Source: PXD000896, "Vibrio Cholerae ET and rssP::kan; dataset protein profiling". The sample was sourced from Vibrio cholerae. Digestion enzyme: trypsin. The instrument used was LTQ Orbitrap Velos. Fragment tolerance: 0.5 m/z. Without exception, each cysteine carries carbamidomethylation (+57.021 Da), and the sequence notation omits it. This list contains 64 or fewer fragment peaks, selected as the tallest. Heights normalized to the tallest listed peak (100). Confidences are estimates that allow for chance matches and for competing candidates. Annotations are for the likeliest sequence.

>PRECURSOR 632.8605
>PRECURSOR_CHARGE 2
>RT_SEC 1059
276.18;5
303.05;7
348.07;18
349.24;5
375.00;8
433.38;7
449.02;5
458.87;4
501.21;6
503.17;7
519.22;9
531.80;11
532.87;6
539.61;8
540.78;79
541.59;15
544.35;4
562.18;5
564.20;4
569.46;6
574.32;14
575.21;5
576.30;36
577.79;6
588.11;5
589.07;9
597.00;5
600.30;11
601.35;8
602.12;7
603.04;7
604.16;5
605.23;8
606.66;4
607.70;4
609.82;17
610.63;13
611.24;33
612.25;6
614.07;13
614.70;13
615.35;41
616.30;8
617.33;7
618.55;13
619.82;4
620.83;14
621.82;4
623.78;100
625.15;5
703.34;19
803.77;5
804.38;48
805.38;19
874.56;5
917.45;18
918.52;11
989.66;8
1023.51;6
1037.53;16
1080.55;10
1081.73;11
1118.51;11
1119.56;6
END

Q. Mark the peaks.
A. 276.18 -> y2, 503.17 -> y4, 574.32 -> y5, 703.34 -> y6, 804.38 -> y7, 917.45 -> y8, 1080.55 -> y9, 540.78 -> y9++, 576.30 -> y10++, 348.07 -> b3, 562.18 -> b5, 1118.51 -> b10, 531.80 -> y9-H2O++, 544.35 -> b5-H2O, 623.78 -> parent-H2O++, 575.21 -> y5 isotope, 805.38 -> y7 isotope, 918.52 -> y8 isotope, 1119.56 -> b10 isotope

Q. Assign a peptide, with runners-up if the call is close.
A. IAYLTEAKVEK
Reliability: 0.99

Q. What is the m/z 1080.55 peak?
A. The m/z 1080.55 peak is y9, meaning the last 9 residues (YLTEAKVEK), charge 1+.

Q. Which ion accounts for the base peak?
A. It is parent-H2O++ at m/z 623.78: the whole peptide after loss of water.